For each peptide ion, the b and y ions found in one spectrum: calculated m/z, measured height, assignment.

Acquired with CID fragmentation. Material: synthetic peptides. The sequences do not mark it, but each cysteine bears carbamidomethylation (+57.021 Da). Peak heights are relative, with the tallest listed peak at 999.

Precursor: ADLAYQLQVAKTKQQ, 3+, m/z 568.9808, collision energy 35
(187.071, 9) = b2
(202.119, 1) = y3++
(252.642, 1) = y4++
(275.135, 1) = y2
(300.155, 69) = b3
(316.690, 5) = y5++
(352.208, 9) = y6++
(371.193, 62) = b4
(401.743, 34) = y7++
(403.230, 4) = y3
(465.772, 25) = y8++
(504.278, 10) = y4
(522.314, 42) = y9++
(534.256, 30) = b5
(586.343, 104) = y10++
(601.332, 2) = b11++
(632.373, 2) = y5
(651.856, 2) = b12++
(662.314, 11) = b6
(667.875, 999) = y11++
(703.394, 265) = y12++
(703.410, 265) = y6
(715.904, 1) = b13++
(759.936, 230) = y13++
(775.398, 10) = b7
(779.933, 8) = b14++
(802.478, 1) = y7
(817.449, 24) = y14++
(903.457, 9) = b8
(930.537, 1) = y8
(1002.525, 3) = b9
(1043.621, 1) = y9
(1073.563, 3) = b10
(1201.658, 1) = b11
(1302.705, 1) = b12
(1430.800, 1) = b13

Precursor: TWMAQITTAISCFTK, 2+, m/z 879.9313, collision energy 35
(248.160, 5) = y2
(288.134, 112) = b2
(395.229, 77) = y3
(419.175, 95) = b3
(464.234, 4) = y8++
(490.212, 82) = b4
(555.260, 281) = y4
(571.300, 10) = y10++
(618.270, 98) = b5
(635.329, 23) = y11++
(642.292, 886) = y5
(731.354, 368) = b6
(736.368, 119) = y13++
(755.376, 479) = y6
(826.413, 396) = y7
(829.407, 33) = y14++
(832.402, 106) = b7
(927.460, 369) = y8
(933.450, 79) = b8
(1004.487, 187) = b9
(1028.508, 999) = y9
(1117.571, 335) = b10
(1141.592, 483) = y10
(1204.603, 163) = b11
(1269.651, 313) = y11
(1340.688, 285) = y12
(1364.634, 31) = b12
(1471.728, 216) = y13
(1511.702, 37) = b13
(1612.750, 77) = b14

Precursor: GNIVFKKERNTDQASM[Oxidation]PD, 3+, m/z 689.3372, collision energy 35
(231.098, 93) = y2
(285.156, 6) = b3
(378.133, 8) = y3
(384.224, 4) = b4
(458.766, 1) = b8++
(465.165, 3) = y4
(531.293, 4) = b5
(536.202, 3) = y5
(575.743, 2) = y10++
(593.838, 2) = b10++
(640.265, 2) = y11++
(644.362, 11) = b11++
(659.388, 2) = b6
(664.261, 12) = y6
(701.875, 45) = b12++
(704.312, 3) = y12++
(765.905, 23) = b13++
(768.360, 13) = y13++
(779.288, 1) = y7
(787.482, 3) = b7
(801.423, 57) = b14++
(841.894, 21) = y14++
(844.939, 68) = b15++
(880.335, 1) = y8
(891.428, 37) = y15++
(916.525, 1) = b8
(918.457, 999) = b16++
(947.970, 6) = y16++
(966.983, 1) = b17++
(1072.626, 1) = b9
(1150.479, 1) = y10
(1186.669, 1) = b10
(1279.522, 1) = y11
(1287.717, 1) = b11
(1402.744, 2) = b12
(1407.617, 1) = y12
(1530.802, 1) = b13
(1535.712, 1) = y13

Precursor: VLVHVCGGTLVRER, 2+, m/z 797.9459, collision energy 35
(304.162, 159) = y2
(312.228, 50) = b3
(383.207, 40) = b7++
(444.257, 39) = y8++
(449.287, 821) = b4
(460.263, 123) = y3
(462.242, 18) = b9++
(524.272, 93) = y9++
(548.355, 837) = b5
(559.331, 98) = y4
(568.318, 66) = b11++
(573.806, 231) = y10++
(642.336, 976) = y11++
(646.369, 175) = b12++
(672.415, 113) = y5
(691.870, 931) = y12++
(708.386, 431) = b6
(710.890, 195) = b13++
(748.412, 266) = y13++
(765.408, 790) = b7
(773.463, 114) = y6
(822.429, 54) = b8
(830.484, 99) = y7
(887.506, 397) = y8
(923.477, 133) = b9
(1036.561, 102) = b10
(1047.536, 544) = y9
(1135.629, 286) = b11
(1146.605, 255) = y10
(1283.664, 104) = y11
(1291.730, 231) = b12
(1382.732, 17) = y12
(1420.773, 999) = b13

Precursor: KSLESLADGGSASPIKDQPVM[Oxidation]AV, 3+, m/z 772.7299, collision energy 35
(273.150, 12) = b5++
(329.218, 43) = b3
(336.159, 83) = y3
(365.211, 59) = b7++
(435.227, 46) = y4
(451.235, 33) = b9++
(452.234, 72) = y8++
(458.261, 87) = b4
(523.262, 51) = b11++
(532.280, 237) = y5
(545.293, 122) = b5
(557.302, 287) = y10++
(600.818, 145) = y11++
(602.296, 256) = b13++
(636.337, 127) = y12++
(658.377, 250) = b6
(660.339, 77) = y6
(679.853, 224) = y13++
(707.365, 32) = b15++
(708.364, 334) = y14++
(729.414, 632) = b7
(794.388, 57) = y16++
(828.926, 98) = b17++
(844.441, 51) = b8
(886.448, 135) = y18++
(892.955, 999) = b18++
(901.463, 149) = b9
(903.460, 122) = y8
(941.481, 117) = b19++
(958.484, 65) = b10
(991.015, 553) = b20++
(994.486, 77) = y20++
(1016.544, 98) = y9
(1045.516, 47) = b11
(1064.533, 382) = b21++
(1094.544, 64) = y22++
(1100.052, 268) = b22++
(1113.597, 170) = y10
(1116.553, 110) = b12
(1200.629, 101) = y11
(1203.585, 126) = b13
(1271.666, 32) = y12
(1300.638, 29) = b14
(1415.720, 41) = y14

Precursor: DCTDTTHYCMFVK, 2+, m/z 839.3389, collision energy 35
(246.181, 18) = y2
(276.065, 102) = b2
(377.113, 15) = b3
(393.250, 104) = y3
(416.151, 40) = b7++
(424.196, 40) = y6++
(492.139, 72) = b4
(524.290, 58) = y4
(543.249, 37) = y8++
(593.187, 110) = b5
(643.218, 48) = b10++
(651.286, 158) = y10++
(684.321, 129) = y5
(694.235, 93) = b6
(701.810, 127) = y11++
(766.286, 184) = b12++
(781.825, 999) = y12++
(847.384, 154) = y6
(984.443, 223) = y7
(994.357, 94) = b8
(1085.491, 182) = y8
(1154.388, 150) = b9
(1186.538, 219) = y9
(1285.428, 48) = b10
(1301.565, 132) = y10
(1402.613, 115) = y11
(1432.497, 90) = b11
(1531.565, 222) = b12